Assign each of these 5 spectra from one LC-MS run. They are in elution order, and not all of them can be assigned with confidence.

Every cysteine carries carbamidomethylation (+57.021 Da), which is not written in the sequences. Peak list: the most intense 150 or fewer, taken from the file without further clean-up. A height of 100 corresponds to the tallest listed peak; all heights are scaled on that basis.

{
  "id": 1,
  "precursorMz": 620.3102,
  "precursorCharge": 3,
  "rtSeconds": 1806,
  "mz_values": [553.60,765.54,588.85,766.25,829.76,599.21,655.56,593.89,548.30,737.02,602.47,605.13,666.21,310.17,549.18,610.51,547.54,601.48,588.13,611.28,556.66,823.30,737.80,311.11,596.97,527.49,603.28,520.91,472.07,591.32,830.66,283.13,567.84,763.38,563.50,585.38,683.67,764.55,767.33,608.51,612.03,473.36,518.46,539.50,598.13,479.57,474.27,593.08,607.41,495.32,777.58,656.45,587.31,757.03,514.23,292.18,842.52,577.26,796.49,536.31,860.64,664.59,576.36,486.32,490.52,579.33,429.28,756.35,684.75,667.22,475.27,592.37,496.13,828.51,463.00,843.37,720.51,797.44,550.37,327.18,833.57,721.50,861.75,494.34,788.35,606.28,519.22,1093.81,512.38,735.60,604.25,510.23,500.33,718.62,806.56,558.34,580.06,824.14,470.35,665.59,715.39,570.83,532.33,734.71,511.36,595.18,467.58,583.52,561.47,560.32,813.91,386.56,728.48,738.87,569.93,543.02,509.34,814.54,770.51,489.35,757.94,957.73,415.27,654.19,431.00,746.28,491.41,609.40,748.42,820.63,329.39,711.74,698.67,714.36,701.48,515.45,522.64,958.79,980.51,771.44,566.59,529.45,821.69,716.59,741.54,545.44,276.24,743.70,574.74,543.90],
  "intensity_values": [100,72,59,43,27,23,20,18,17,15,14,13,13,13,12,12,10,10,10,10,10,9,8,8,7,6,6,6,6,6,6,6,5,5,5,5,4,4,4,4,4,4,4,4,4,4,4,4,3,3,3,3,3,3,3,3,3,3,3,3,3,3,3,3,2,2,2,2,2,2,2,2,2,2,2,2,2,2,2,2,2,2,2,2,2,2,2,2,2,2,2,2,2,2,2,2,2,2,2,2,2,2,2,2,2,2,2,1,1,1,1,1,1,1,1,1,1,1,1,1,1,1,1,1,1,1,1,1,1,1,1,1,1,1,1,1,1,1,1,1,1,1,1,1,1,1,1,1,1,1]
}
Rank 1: SIKGYTLPPHCSRGER as its M+1 isotope
ID confidence: 0.85
Could also be: none of these, probability 0.15
Explained intensity: 32%; Protein match: Creatine kinase M-type (Ckm, P07310); Organism: Mus musculus; Measured neutral mass: 1857.909 Da (M+1 peak)
Interpreted peaks: y9 2+ or b10 2+ (548.30), y14 3+ (553.60), y10 2+ (605.13), y11 2+ (655.56), y12 2+ (737.02), b7 (763.38), y13 2+ (765.54), y14 2+ (829.76), b8 (860.64), b8 isotope (861.75)

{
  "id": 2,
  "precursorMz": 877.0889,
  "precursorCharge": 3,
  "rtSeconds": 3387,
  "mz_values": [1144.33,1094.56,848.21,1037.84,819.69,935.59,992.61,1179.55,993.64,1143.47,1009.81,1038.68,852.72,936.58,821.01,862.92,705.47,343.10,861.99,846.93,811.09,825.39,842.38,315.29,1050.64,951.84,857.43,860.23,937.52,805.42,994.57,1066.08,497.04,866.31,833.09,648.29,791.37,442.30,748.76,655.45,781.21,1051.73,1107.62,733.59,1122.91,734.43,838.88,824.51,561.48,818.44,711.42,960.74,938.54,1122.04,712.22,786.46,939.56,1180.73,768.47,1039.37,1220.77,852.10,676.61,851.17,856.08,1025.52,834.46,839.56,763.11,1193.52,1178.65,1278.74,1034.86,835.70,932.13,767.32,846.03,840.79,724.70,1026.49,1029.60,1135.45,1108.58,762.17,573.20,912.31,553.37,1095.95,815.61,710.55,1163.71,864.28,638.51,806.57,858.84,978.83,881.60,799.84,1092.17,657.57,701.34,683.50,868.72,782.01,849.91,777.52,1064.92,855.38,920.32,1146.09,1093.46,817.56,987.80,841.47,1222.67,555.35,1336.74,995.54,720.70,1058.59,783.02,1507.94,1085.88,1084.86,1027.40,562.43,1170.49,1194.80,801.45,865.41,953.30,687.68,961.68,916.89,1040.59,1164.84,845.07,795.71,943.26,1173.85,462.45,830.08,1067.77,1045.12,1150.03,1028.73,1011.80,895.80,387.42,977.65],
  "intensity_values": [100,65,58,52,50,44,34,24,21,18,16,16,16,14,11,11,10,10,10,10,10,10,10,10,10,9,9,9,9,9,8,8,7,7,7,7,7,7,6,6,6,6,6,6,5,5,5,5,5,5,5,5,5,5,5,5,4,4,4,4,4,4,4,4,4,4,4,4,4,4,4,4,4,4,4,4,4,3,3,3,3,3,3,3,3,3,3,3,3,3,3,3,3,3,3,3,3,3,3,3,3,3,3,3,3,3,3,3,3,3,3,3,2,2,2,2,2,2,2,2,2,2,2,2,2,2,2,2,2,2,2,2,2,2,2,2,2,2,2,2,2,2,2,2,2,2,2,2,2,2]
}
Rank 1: not identified
Measured neutral mass: 2628.245 Da

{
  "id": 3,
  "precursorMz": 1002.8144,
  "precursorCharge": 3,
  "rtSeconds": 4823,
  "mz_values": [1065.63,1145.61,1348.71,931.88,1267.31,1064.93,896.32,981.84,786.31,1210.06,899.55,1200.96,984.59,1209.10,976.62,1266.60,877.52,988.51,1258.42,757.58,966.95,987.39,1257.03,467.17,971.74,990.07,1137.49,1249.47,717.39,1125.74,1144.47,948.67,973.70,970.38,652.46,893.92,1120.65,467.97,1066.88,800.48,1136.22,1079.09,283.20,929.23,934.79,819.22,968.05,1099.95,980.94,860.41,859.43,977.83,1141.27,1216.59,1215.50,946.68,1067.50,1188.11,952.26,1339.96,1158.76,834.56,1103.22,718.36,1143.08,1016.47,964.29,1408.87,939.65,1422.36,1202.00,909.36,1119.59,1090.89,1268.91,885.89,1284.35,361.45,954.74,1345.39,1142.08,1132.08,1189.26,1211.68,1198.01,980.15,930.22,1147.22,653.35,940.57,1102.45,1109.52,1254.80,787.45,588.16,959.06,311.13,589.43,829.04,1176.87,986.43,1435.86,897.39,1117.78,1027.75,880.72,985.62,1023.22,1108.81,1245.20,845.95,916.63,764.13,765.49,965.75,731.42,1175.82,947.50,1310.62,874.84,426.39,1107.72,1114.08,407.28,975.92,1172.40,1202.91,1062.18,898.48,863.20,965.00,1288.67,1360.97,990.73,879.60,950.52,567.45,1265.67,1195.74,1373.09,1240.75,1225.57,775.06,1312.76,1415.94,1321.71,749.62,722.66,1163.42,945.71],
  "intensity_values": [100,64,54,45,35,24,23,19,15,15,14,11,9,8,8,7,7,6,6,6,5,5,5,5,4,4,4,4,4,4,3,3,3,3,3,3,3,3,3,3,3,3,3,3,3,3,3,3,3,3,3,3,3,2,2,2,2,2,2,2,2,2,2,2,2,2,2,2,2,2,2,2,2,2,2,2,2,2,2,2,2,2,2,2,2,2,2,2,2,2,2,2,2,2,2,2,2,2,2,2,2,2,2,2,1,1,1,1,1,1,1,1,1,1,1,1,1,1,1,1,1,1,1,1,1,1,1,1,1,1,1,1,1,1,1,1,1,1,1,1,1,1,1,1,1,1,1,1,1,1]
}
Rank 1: YFYDQCPAVAGYGPIEQ(+0.98)LPDYNRIR
ID confidence: 0.45
Could also be: YFYDQCPAVAGYGPIEQLPDYN(+0.98)RIR, probability 0.40
Too few site-determining ions to place the modification firmly.
Protein match: Cytochrome b-c1 complex subunit 1, mitochondrial (Uqcrc1, Q9CZ13); Organism: Mus musculus; Measured neutral mass: 3005.421 Da
Interpreted peaks under the best match: a2 (283.20), b5 (717.39), y13 2+ or b14-H2O 2+ (786.31), y15 2+ (896.32), y23 3+ (899.55), y16 2+ (931.88), b17 2+ (980.94), y17 2+ (981.84), y19 2+ (1065.63), b9 (1144.47), y20 2+ (1145.61), y21-H2O 2+ or y21-NH3 2+ (1200.96), y21 2+ (1210.06), b10 (1215.50), y22 2+ (1267.31), y23 2+ (1348.71), y24 2+ (1422.36)

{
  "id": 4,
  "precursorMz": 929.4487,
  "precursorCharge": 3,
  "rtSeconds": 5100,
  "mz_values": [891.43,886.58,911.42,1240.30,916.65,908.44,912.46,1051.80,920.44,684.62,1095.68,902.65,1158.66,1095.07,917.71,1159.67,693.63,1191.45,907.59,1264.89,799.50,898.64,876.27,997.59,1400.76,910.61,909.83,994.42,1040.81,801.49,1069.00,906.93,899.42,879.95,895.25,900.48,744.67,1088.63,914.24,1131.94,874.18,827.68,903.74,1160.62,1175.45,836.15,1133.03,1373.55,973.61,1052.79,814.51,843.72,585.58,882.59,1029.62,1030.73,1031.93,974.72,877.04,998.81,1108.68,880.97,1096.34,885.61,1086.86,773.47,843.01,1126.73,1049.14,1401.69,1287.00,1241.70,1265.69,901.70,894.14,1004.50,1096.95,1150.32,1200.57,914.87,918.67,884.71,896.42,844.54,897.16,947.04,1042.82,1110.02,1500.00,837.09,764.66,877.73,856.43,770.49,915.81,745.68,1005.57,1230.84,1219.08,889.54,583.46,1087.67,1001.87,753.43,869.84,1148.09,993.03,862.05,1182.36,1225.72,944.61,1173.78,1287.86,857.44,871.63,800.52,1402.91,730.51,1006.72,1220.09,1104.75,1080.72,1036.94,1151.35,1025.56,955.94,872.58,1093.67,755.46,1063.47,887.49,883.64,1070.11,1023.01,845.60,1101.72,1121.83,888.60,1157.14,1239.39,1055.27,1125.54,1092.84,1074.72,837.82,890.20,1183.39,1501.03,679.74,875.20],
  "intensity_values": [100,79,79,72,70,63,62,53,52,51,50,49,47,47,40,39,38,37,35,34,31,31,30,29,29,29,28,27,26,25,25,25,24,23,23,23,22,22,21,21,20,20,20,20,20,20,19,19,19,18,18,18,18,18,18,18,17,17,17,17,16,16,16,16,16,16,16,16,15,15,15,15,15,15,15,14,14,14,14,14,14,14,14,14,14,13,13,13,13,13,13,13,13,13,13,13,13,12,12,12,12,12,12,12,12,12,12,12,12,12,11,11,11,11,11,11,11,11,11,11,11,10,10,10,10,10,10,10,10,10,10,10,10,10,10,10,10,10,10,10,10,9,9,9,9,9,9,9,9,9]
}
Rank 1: SRLEVTDDLEKVCN(+0.98)EVVDTCLYK
ID confidence: 0.60
Could also be: SRLEVTDDLEKVCNEVVDTCLYK as its M+1 isotope, probability 0.25; none of these, probability 0.15
Deamidation and a 13C precursor both add about 1 Da.
Protein match: Protein phosphatase 1A (Ppm1a, P49443); Organism: Mus musculus; Measured neutral mass: 2785.324 Da
Interpreted peaks under the best match: y4 (583.46), b5 (585.58), y5 (684.62), b12 2+ (693.63), y6 (799.50), y6 isotope (800.52), b7 (801.49), y7 (898.64), b8 (916.65), b8 isotope (917.71), y8 (997.59), b9 (1029.62), y18 2+ (1101.72), y9 (1126.73), b10 (1158.66), b10 isotope (1159.67), b21 2+ (1239.39), y10 (1241.70)

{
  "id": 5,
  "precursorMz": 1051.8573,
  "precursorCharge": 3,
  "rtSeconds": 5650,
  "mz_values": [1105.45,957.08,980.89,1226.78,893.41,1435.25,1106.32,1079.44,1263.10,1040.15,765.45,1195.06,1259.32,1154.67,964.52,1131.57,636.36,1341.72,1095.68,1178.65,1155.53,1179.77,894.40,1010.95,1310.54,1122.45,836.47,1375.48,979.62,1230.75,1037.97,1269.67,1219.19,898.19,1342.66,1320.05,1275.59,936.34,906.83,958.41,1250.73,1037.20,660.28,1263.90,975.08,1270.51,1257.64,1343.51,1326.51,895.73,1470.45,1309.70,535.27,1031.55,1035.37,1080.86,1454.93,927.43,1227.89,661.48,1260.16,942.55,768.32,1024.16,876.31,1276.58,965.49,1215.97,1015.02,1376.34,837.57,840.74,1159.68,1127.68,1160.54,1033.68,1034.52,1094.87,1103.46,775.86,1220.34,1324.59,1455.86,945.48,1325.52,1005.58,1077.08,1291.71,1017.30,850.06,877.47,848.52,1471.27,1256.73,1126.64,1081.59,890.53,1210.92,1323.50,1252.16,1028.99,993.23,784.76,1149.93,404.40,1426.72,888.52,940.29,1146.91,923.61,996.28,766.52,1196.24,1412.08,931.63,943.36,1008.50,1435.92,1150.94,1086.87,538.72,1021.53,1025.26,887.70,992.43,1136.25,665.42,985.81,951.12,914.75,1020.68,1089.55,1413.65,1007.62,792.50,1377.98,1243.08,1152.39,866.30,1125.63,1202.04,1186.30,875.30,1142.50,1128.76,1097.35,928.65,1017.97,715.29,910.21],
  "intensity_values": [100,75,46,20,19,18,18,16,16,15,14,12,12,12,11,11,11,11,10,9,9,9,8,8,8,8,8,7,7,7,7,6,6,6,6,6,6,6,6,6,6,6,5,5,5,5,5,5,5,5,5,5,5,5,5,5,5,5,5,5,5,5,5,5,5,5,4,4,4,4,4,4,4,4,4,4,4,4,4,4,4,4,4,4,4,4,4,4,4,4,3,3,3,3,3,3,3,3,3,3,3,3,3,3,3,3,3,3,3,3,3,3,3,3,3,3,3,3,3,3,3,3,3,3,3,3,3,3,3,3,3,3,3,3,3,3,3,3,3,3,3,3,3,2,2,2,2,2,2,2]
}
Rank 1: QGEEFEQKIGQPTLLLYVDAGAETMTQR as its M+1 isotope
ID confidence: 0.55
Could also be: QGEEFEQKIGQ(+0.98)PTLLLYVDAGAETMTQR, probability 0.25; Q(+0.98)GEEFEQKIGQPTLLLYVDAGAETMTQR, probability 0.05; none of these, probability 0.15
Protein match: Adenylate kinase isoenzyme 1 (Ak1, Q9R0Y5); Organism: Mus musculus; Measured neutral mass: 3152.550 Da (M+1 peak)
Interpreted peaks under the best match: y4 (535.27), y5 (636.36), y6 (765.45), y6 isotope (766.52), y7 (836.47), y7 isotope (837.57), y8 (893.41), y8 isotope (894.40), y9 (964.52), y9 isotope (965.49), y10 (1079.44), b9 (1089.55), y11 (1178.65), y11 isotope (1179.77), b22 2+ (1195.06), b23 2+ (1259.32), y12 (1341.72), y12 isotope (1342.66)

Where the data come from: Sampled organism(s): Mus musculus. The sample was digested using trypsin. Note that the data were acquired on LTQ Orbitrap Elite with CID fragmentation. MS2 resolution: low (0.5 m/z tolerance).